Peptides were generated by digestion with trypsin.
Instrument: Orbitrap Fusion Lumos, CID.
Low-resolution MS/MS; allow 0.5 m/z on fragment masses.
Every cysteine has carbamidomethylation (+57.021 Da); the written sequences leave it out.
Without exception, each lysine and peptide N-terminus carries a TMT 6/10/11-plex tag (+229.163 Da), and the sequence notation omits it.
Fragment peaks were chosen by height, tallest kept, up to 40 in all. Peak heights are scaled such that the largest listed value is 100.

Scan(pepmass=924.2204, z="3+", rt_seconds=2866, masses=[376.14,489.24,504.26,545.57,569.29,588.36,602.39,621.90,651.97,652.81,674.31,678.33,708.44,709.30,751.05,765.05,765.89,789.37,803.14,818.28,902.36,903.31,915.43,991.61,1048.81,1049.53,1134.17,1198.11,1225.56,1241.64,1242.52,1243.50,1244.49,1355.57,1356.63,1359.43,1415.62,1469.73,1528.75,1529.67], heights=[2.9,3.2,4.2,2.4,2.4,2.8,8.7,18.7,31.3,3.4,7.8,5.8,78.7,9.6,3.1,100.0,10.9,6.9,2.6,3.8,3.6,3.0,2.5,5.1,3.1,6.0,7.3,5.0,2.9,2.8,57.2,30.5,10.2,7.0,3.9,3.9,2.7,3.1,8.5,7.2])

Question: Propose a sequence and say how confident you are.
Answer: {"GKDLSMIVLLPNEIDGLQK": "99%"}

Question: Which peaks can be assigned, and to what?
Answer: 376.14 [y1]; 504.26 [y2]; 602.39 [b7^2]; 621.90 [y9^2]; 651.97 [b8^2]; 674.31 [y4]; 678.33 [y10^2]; 708.44 [b9^2]; 765.05 [b10^2]; 789.37 [y5]; 902.36 [y6]; 991.61 [b14^2]; 1048.81 [b15^2]; 1134.17 [b17^2]; 1198.11 [b18^2]; 1225.56 [y9-NH3]; 1242.52 [y9]; 1243.50 [y9 iso1]; 1355.57 [y10]; 1356.63 [y10 iso1]; 1415.62 [b9]; 1528.75 [b10]; 1529.67 [b10 iso1]

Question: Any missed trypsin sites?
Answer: 1: after K2.

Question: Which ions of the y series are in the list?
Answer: y1, y2, y4, y5, y6, y9 and y10.

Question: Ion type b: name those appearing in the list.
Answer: b7, b8, b9, b10, b14, b15, b17 and b18.